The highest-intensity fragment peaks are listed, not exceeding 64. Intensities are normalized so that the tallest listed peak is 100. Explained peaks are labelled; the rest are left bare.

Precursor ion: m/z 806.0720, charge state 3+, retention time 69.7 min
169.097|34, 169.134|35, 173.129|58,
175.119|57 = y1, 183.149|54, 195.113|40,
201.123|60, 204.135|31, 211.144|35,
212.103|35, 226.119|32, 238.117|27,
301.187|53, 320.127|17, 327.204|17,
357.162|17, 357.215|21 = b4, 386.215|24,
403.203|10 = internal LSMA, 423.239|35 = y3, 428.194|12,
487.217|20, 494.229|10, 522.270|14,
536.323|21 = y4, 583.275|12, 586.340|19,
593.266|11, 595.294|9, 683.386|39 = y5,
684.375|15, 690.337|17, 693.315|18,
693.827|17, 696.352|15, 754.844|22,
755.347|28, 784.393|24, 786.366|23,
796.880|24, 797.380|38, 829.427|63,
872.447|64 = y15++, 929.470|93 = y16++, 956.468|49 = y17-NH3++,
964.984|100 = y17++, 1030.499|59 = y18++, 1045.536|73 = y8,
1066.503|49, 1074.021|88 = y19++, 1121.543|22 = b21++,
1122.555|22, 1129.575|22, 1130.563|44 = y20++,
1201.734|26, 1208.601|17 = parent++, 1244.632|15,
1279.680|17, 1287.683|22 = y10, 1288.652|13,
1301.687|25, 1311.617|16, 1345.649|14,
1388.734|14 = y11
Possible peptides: {"GVLSMANSGPNTNKSQFFITFR": "high, 99%"}
Error: -2.6 ppm
Share of listed intensity explained: 41%
Backbone bonds with an ion: 13 of 21
From protein: RING-type E3 ubiquitin-protein ligase PPIL2 (Ppil2, Q9D787)
Location: 364-385
Precursor neutral mass: 2415.194 Da

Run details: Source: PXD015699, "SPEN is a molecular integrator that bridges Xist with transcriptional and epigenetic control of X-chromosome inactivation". The sample derives from Mus musculus. Sample details: material: nuclear extract; extract: GFP-trap immunoprecipitate. Proteolysis was carried out with trypsin. Acquisition details: instrument Q Exactive HF-X, fragmentation HCD.